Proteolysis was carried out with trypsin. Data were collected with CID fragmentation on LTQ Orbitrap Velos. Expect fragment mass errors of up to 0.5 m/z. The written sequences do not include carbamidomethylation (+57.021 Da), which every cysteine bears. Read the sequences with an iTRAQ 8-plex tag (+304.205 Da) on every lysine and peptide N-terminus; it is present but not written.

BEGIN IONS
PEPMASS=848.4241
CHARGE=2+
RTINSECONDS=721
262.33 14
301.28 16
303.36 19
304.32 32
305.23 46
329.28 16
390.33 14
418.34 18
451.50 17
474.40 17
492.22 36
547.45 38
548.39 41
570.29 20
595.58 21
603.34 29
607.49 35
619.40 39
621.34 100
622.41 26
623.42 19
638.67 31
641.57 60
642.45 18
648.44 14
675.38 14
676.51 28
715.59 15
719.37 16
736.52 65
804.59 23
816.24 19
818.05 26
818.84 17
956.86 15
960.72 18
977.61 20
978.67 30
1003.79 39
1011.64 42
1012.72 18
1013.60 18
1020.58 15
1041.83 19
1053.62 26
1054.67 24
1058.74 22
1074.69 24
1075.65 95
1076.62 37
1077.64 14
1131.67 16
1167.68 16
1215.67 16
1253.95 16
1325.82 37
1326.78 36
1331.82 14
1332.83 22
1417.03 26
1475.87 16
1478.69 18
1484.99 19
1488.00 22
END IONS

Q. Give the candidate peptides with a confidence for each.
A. LEEQRDEETSR
Confidence in the match: secure, 99%

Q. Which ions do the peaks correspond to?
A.
ion	m/z
y2 +SR	262.33
y4 +ET	492.22
y5 +E	621.34
y6 +D	736.52
y8 +QR	1020.58
b1 +L	418.34
b2 +E	547.45
b3 +E	676.51
b4 +Q	804.59
b5 +R	960.72
b6 +D	1075.65
y4-H2O	474.40
y6-NH3	719.37
a1	390.33
a3	648.44
y5 iso1	622.41
b6 iso1	1076.62